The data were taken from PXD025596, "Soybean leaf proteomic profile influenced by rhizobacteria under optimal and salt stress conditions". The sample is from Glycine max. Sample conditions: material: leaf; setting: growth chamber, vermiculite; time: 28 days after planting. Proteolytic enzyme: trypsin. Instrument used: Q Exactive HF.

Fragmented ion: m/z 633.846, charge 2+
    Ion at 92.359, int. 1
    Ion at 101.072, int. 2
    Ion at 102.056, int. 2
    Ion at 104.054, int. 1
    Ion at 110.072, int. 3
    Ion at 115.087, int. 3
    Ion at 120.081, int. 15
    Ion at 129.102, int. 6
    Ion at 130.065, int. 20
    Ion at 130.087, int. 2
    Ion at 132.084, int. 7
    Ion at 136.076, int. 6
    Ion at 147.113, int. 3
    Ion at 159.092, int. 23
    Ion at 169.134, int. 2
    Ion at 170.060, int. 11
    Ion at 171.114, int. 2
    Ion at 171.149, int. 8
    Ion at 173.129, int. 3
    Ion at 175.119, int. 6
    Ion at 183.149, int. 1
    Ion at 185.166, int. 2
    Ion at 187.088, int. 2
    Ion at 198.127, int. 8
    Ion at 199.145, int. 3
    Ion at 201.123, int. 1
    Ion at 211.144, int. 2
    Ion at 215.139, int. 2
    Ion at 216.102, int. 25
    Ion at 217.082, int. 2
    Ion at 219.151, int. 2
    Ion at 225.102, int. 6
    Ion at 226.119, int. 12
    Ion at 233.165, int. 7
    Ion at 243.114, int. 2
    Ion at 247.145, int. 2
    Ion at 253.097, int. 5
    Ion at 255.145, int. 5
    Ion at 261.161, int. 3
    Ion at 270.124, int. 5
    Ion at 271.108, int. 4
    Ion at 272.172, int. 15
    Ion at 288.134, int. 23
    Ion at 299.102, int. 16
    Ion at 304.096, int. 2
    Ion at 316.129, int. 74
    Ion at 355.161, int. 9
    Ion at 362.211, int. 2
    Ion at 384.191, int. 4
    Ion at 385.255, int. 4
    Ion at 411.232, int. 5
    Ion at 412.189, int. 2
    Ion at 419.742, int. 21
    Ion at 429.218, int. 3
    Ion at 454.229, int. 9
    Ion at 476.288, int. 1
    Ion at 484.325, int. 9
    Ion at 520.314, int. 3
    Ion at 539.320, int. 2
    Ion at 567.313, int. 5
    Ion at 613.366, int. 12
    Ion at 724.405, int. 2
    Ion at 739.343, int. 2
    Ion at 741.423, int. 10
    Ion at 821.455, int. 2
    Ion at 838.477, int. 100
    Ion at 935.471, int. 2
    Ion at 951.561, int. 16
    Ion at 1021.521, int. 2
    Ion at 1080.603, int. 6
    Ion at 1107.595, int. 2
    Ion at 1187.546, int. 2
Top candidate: WEIPQEVIPR
Assignment confidence: near certain
Molecular formula: C59H91N15O16 | Explained intensity: 64% | Bond coverage: 9 of 9 | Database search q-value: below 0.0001 | Order taken from the database: none
Marked peaks:
101.072: Imm-Q
102.056: Imm-E
159.092: Imm-W
175.119: y1
183.149: int(IP-CO)
211.144: int(IP)
226.119: int(PQ)
255.145: y2-NH3
272.172: y2
288.134: a2
316.129: b2
355.161: int(PQE)
362.211: y6-H2O(2+)
385.255: y3
411.232: y7-NH3(2+)
419.742: y7(2+)
454.229: int(PQEV)
476.288: y8(2+)
484.325: y4
567.313: int(PQEVI)
613.366: y5
724.405: y6-NH3
741.423: y6
821.455: y7-NH3
838.477: y7
951.561: y8
1080.603: y9